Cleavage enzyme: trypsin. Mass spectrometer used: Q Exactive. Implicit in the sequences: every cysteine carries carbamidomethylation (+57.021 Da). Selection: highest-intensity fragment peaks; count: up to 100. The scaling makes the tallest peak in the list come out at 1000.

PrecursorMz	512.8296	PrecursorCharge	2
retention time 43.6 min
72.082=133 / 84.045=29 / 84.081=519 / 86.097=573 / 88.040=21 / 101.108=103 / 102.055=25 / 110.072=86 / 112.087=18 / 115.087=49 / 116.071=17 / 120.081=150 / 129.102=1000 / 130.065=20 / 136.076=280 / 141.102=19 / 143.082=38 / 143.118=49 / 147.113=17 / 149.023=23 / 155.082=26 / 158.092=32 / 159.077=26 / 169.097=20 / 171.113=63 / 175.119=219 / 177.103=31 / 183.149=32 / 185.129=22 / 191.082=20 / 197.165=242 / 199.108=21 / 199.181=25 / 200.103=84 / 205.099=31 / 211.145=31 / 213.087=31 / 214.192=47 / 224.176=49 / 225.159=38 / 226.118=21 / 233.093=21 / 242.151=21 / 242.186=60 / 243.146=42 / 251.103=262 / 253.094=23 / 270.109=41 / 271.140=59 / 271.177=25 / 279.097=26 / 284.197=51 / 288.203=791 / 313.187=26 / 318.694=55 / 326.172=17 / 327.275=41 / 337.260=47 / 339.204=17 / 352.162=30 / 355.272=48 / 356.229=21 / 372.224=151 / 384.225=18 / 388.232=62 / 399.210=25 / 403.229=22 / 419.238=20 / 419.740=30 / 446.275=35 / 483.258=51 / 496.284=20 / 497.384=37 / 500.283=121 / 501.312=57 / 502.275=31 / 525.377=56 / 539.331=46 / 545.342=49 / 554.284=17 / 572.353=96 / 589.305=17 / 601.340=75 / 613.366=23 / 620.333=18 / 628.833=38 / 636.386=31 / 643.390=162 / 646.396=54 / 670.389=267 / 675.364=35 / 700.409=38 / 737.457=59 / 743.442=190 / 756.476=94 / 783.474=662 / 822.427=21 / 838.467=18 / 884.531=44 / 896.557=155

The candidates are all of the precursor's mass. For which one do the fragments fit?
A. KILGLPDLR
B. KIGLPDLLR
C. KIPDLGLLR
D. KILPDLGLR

KILGLPDLR (A). Looking at matched b and y ions, we get 12 for A, 7 for B, 6 for C and 8 for D.

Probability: 0.99
Fragment annotation: 288.20 (y2), 783.47 (y7), 86.10 (immonium L/I), 84.08 (immonium K-17), 670.39 (y6), 175.12 (y1), 896.56 (y8), 500.28 (y4), 101.11 (a1), 242.19 (b2), 737.46 (b7), 525.38 (b5), 284.20 (int ILG), 483.26 (y4-17), 224.18 (b2-18), 355.27 (b3), 337.26 (b3-18), 214.19 (a2), 327.28 (a3), 225.16 (b2-17), 497.38 (a5), 158.09 (y1-17), 271.18 (y2-17), 613.37 (y5), 403.23 (y3), 88.04 (immonium D), 112.09 (immonium R-17), 326.17 (int LPD)